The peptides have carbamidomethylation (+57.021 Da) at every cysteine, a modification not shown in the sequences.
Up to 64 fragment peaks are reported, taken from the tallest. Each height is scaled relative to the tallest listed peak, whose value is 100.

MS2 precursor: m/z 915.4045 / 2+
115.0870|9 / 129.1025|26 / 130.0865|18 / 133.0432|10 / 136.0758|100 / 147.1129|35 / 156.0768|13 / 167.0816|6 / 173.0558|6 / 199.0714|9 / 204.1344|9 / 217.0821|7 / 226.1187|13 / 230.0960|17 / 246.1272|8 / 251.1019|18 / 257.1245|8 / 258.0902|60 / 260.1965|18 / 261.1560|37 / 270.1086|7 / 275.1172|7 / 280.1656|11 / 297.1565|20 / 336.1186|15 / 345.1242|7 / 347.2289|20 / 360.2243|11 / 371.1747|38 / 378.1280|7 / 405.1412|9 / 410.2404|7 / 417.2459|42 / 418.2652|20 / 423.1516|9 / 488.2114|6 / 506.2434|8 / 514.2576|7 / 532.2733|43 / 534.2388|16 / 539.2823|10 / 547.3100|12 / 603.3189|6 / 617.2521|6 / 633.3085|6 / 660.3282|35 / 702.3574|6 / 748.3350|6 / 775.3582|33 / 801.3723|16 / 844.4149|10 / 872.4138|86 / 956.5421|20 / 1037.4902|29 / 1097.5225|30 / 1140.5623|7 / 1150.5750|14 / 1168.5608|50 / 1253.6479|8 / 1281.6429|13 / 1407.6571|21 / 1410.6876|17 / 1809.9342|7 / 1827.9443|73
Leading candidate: GDYSPCLYVDGAN[Deamidated]GVGGK (99%)
Modifications: deamidation on N13; Elemental formula: C78H116N20O29S; Theoretical neutral mass: 1828.7938 Da; Error: +0.4 ppm; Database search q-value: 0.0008; Neutral mass: 1828.794 Da; Residues whose order the peaks leave open: G1-D2, P5-C6, Y8-V9, G11-A12
Labelled peaks:
m/z 129.10: y1-H2O
m/z 130.09: y1-NH3
m/z 133.04: imm C(cam)
m/z 136.08: imm Y
m/z 147.11: y1
m/z 173.06: b2
m/z 204.13: y2
m/z 261.16: y3
m/z 336.12: b3
m/z 345.12: internal SPC
m/z 360.22: y4
m/z 371.17: internal PCL
m/z 405.14: b4-H2O
m/z 417.25: y5
m/z 423.15: b4
m/z 532.27: y6
m/z 534.24: internal PCLY
m/z 633.31: internal PCLYV
m/z 660.33: y8
m/z 748.34: internal PCLYVD
m/z 775.36: y9
m/z 1037.49: y11
m/z 1150.58: y12
m/z 1407.66: y14

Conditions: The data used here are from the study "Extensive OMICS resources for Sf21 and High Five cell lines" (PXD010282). Species in the dataset: Spodoptera frugiperda and Trichoplusia ni. Sample details: strain: Sf21; material: cells; extract: tryptic peptides, high pH reversed-phase prefractionated; method: MaxQuant Andromeda peak list, HCD FTMS. Proteins were proteolysed with trypsin. Processing: isotope clusters collapsed and converted to charge 1; other peaks left as measured.